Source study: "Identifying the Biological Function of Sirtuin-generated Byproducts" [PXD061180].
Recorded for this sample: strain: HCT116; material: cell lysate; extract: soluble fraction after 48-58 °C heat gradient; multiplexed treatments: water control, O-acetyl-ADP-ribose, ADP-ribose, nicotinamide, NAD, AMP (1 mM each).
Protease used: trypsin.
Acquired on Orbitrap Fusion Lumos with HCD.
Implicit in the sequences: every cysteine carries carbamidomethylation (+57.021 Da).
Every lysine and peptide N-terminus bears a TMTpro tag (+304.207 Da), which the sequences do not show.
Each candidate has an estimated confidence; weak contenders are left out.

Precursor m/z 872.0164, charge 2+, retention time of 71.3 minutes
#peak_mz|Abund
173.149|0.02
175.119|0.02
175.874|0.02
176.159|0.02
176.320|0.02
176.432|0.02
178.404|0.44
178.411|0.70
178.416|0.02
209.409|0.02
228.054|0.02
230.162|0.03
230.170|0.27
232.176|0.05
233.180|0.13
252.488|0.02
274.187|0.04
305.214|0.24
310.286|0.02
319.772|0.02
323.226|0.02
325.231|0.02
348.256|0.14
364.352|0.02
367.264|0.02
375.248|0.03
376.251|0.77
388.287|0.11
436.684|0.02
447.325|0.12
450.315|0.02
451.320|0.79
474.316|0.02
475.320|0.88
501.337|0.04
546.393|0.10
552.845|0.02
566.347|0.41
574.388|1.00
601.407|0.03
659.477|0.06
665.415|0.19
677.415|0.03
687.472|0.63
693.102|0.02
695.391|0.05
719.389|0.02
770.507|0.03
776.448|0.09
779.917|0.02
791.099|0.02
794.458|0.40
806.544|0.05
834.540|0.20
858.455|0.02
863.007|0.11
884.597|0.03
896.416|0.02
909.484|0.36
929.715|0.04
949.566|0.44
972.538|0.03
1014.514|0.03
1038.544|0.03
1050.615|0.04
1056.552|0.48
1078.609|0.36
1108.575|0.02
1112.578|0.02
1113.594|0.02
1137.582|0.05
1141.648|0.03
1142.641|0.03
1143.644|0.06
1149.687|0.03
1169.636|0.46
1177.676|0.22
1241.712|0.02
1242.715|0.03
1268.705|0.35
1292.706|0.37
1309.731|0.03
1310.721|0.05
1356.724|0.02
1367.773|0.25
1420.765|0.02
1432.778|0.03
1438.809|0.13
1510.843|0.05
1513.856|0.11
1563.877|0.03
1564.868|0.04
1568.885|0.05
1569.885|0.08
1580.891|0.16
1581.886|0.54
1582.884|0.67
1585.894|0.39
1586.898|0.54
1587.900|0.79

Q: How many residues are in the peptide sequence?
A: 10 residues in total.

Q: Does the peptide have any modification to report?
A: Negative.

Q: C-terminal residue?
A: It is lysine (K).

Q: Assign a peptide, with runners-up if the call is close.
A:
* AVVLFDEVDK, 0.99

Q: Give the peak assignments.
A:
574.39	b3
475.32	b2
451.32	y1
376.25	b1
687.47	b4
1056.55	y6
1169.64	y7
949.57	b6
566.35	y2
794.46	y4
1292.71	b9
909.48	y5
1078.61	b7
1268.71	y8
1367.77	y9
305.21	cleaved tag
1177.68	b8
834.54	b5
665.42	y3
348.26	a1
447.33	a2
863.01	parent-18(2+)
546.39	a3
776.45	y4-18
659.48	a4
806.54	a5
1050.62	a7
1038.54	y6-18
1149.69	a8